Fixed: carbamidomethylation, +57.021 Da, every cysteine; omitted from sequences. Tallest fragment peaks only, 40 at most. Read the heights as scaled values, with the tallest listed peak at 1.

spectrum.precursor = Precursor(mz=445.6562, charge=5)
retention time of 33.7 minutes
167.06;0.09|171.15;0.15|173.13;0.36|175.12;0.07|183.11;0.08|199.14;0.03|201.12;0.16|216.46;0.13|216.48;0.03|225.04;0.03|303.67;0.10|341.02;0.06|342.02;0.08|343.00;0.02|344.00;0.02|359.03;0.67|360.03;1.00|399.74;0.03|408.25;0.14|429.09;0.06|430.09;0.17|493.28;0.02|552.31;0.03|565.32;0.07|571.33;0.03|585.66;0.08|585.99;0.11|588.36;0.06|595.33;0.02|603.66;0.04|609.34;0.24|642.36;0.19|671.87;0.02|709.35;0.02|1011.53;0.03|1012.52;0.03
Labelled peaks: 175.12 [y1 +R], 588.36 [y5], 408.25 [y7²⁺ +QV], 565.32 [y10²⁺ +KAD], 585.66 [y16³⁺], 609.34 [y17³⁺ +A], 642.36 [y18³⁺ +V], 201.12 [b2 +VT], 571.33 [y5-NH3], 399.74 [y7-NH3²⁺], 183.11 [b2-H2O], 173.13 [a2], 585.99 [y16³⁺ iso1]
Interpretation: VTVVATGVRPDKADQVSGIRR (confidence 0.90)
Modified residues: none
Elemental formula: C94H166N32O30
Mass error: -0.1 ppm
Matched intensity: 36%
Measured neutral mass: 2223.245 Da
Stretches of unproven order: V1-T2, T6-D11, K12-D14, Q15-V16, S17-R20

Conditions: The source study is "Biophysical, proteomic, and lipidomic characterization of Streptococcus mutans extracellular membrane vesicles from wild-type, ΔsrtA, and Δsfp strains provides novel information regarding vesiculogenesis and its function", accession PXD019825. Sampled organism(s): Streptococcus mutans serotype C. Streptococcus mutans wild type and deletion mutants of sortase A and the 4'-phosphopantetheinyl transferase Sfp were compared. These runs are the proteomes of cytoplasmic membrane preparations from each strain. The design tests how the gene deletions change the membrane proteome. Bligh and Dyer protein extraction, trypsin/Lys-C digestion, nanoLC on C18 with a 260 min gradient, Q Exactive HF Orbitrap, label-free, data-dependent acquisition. Conditions of this sample: material: cytoplasmic membrane; medium: Terleckyj defined medium; genotype: wild type. Proteins were subjected to digestion with trypsin. Analysis was carried out on Q Exactive HF.